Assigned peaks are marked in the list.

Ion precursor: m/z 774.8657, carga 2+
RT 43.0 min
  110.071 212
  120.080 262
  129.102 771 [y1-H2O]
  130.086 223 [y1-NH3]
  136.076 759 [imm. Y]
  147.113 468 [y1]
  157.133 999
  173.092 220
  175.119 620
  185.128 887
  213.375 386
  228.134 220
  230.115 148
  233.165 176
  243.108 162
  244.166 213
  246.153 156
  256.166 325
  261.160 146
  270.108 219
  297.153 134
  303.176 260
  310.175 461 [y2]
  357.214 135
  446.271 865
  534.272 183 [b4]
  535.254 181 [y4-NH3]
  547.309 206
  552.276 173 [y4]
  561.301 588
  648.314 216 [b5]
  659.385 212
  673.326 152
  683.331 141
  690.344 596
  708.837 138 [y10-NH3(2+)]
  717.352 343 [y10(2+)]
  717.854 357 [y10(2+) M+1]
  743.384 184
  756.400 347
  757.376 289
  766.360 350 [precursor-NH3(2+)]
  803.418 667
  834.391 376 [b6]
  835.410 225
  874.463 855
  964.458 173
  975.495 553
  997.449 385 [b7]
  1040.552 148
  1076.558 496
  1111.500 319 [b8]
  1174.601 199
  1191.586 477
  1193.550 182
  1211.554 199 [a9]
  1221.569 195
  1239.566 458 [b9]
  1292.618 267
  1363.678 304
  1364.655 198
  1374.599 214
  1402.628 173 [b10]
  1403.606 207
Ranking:
- DRYVNWYNQYK, almost certain
Formula: C72H97N19O20; Mass error: +0.7 ppm; Share of listed intensity explained: 31%; Bonds covered: 8 of 10; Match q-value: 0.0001; Residues the ladder does not order: R2-V4

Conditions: The sample comes from Maribacter sp. MAR_2009_72. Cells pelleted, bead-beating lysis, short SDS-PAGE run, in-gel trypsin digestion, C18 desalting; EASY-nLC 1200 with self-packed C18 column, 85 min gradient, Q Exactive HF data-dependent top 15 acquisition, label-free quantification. The sample: strain: MAR_2009_72 (DSM 29384); material: cells; medium: HaHa_100V with 0.3 g/L casamino acids; treatment: galactose; dose: 2 g/L; time: harvest at OD600 0.25. Digestion protease: trypsin. Instrument and fragmentation method: Q Exactive HF, HCD.